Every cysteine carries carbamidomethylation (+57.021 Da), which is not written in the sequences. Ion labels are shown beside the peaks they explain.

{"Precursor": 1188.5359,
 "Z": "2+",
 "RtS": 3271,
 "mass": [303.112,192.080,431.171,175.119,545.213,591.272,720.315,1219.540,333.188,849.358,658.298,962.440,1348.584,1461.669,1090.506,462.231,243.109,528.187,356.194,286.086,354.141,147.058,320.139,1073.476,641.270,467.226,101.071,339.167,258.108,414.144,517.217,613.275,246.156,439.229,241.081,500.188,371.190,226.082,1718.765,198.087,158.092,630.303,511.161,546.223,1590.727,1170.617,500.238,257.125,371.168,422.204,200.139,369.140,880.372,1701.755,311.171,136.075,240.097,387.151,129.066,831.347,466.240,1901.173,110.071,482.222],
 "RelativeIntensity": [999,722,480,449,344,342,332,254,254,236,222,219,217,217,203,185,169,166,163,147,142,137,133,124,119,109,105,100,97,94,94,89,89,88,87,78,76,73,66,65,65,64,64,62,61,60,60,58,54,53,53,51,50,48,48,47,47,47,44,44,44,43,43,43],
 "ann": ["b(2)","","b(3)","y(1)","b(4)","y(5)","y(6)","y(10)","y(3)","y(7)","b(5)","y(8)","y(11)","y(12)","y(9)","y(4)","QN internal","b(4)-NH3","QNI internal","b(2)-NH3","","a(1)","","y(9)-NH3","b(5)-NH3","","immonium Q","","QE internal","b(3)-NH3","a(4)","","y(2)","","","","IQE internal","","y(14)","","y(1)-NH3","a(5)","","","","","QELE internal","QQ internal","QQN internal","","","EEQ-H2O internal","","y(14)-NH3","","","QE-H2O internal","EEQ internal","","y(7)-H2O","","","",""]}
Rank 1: [Carbamyl]-MQQNIQELEEQLEEEESAR
Probability: 99%
Calculated mass: 2375.0547 Da
Explained intensity: 75%
Bond coverage: 16 of 18
Species: Homo sapiens
Order not shown by the fragments: M1-Q2, Q6-E7

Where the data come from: Origin (species): Homo sapiens. Peptides were generated by digestion with trypsin. For these spectra the fragmentation method was HCD.